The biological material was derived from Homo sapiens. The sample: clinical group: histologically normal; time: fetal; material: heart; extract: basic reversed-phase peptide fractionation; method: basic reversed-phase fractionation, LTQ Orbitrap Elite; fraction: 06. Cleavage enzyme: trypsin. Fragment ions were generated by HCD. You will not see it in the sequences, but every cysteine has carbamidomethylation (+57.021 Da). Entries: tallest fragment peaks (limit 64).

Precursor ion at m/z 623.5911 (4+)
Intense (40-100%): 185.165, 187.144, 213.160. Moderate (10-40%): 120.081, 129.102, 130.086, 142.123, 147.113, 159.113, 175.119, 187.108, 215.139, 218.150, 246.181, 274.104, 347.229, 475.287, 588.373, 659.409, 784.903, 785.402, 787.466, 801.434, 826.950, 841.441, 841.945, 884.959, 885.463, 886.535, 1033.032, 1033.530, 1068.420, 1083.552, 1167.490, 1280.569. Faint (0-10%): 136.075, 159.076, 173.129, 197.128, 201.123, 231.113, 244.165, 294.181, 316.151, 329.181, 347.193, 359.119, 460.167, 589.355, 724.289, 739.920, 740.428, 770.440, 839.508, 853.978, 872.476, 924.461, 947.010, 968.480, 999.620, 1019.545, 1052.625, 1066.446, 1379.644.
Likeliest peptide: IVITGDADIDHDQVLVQAIKEAK
Confidence: 0.99
Not ruled out: none in contention
Mods: none | Chemical formula: C109H183N29O37 | Error: +0.9 ppm | Protein match: Protein 4.1 (EPB41, P11171) | Residues: 820-842 | Species: Homo sapiens | Neutral mass: 2490.335 Da
Assigned peaks: 185.165 a2, 213.160 b2, 129.102 y1-H2O, 147.113 y1, 475.287 y4, 1083.552 y20 2+, 659.409 y6, 886.535 y8, 787.466 y7, 785.402 b8, 1033.530 y19 2+ M+1, 274.104 internal TGD, 130.086 y1-NH3, 1033.032 y19 2+, 588.373 y5, 218.150 y2, 329.181 y3-H2O, 201.123 y2-NH3, 999.620 y9, 740.428 y13 2+ M+1, 770.440 y7-NH3, 359.119 internal GDAD, 947.010 y17 2+, 853.978 y15 2+, 739.920 y13 2+, 347.193 y3